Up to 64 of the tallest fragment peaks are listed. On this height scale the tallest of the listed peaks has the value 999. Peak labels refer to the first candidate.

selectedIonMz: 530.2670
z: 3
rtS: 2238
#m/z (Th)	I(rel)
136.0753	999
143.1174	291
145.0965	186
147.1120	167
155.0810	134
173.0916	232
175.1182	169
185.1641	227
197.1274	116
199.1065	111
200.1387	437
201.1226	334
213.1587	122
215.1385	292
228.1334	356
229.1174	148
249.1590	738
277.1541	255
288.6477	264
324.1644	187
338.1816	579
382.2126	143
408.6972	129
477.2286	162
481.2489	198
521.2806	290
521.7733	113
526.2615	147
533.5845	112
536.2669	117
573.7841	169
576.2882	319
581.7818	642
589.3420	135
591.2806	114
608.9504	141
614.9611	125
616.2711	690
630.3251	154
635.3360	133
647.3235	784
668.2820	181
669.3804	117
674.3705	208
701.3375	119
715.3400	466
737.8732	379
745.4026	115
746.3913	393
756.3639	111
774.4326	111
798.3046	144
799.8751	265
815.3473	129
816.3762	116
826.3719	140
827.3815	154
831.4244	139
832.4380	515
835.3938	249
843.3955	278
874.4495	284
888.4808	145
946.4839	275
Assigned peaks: [(175.1182, "y1"), (338.1816, "y2"), (616.2711, "y4"), (715.3400, "y5"), (843.3955, "y6"), (197.1274, "b2"), (576.2882, "b5"), (288.6477, "b5²⁺"), (647.3235, "b6"), (324.1644, "b6²⁺"), (746.3913, "b7"), (874.4495, "b8"), (826.3719, "y6-NH3"), (591.2806, "y10-NH3²⁺"), (136.0753, "Imm-Y")]
Putative peptide: VPH(+57.02)NAAVQVYDYR
Confidence: favoured
Other contenders: (+57.02)-VPHNAAVQVYDYR (outside chance)

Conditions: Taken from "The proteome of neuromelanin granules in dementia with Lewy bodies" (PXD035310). The sample derives from Homo sapiens. The protease used was trypsin. Instrument = Orbitrap Fusion Lumos; fragmentation = HCD.